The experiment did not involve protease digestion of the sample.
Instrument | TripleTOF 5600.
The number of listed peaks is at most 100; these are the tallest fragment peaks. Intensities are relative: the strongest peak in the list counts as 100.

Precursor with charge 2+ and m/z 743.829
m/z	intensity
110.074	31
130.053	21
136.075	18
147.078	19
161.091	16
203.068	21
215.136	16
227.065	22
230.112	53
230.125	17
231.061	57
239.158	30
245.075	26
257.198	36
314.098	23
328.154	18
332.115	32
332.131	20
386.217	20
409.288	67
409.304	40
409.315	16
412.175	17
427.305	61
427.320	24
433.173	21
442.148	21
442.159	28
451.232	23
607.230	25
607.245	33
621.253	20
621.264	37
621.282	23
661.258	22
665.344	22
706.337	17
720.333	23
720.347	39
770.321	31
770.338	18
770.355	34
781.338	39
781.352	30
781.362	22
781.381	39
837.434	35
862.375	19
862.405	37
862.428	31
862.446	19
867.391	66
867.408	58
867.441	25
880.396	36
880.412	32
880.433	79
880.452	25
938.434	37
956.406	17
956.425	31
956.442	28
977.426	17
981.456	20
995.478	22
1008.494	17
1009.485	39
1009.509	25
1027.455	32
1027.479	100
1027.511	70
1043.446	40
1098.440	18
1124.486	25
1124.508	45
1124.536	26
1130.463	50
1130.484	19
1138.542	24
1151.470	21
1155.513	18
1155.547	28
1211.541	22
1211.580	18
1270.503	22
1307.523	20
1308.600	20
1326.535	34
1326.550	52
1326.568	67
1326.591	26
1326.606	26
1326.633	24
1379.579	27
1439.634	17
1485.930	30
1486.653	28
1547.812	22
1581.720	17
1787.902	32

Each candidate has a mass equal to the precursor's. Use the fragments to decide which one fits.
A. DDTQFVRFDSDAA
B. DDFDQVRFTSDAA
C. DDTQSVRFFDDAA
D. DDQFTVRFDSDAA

The answer is A. Matched fragment ions of the b and y series: 13 for A, 5 for B, 7 for C and 11 for D.

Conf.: very high, 99%
Fragment assignments:
mz,ion
161.091,y2
203.068,a2
231.061,b2
314.098,b3-H2O
332.115,b3
442.159,b4-H2O
607.230,b5
781.352,y7
862.405,b7
880.412,y8
1009.485,b8
1027.479,y9
1124.508,b9
1138.542,y10-NH3
1155.547,y10
1211.541,b10
1326.568,b11
1379.579,b12-H2O
1486.653,parent